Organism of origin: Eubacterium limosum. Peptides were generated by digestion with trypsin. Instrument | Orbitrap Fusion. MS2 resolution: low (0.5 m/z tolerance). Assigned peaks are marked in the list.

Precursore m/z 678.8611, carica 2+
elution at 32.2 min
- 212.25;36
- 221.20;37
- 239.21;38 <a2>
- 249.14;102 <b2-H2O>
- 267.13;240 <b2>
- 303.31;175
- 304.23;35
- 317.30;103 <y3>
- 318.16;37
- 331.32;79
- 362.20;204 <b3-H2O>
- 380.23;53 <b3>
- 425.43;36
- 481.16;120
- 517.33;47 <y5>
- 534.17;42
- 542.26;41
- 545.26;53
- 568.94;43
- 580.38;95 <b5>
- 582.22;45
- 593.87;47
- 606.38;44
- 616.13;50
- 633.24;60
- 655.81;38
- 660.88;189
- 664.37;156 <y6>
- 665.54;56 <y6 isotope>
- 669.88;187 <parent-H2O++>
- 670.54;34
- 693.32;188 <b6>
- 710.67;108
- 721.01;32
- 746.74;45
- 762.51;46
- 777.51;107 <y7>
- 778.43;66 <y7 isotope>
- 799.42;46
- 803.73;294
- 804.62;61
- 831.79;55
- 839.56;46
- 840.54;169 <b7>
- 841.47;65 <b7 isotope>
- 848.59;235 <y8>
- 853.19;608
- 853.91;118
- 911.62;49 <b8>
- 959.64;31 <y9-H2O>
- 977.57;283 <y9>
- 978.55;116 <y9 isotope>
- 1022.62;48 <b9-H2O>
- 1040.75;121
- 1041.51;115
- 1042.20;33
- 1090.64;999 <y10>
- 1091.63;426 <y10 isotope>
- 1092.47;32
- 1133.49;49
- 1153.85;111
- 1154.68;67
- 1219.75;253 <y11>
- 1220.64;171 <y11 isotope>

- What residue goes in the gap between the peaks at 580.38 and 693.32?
  The gap is 112.94, which matches leucine or isoleucine (L/I), residue mass 113.08.

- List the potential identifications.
  HELEALFAELGK (very high, 99%)

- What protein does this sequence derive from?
  Uncharacterized protein (PTZ04_12255, A0ABT5UQ25), residues 40 to 51 (shared; other genes: 2).

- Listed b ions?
  b2, b3, b5, b6, b7 and b8.

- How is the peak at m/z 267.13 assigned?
  The ion observed at m/z 267.13 is b2. It represents the first 2 residues (HE), charge 1+.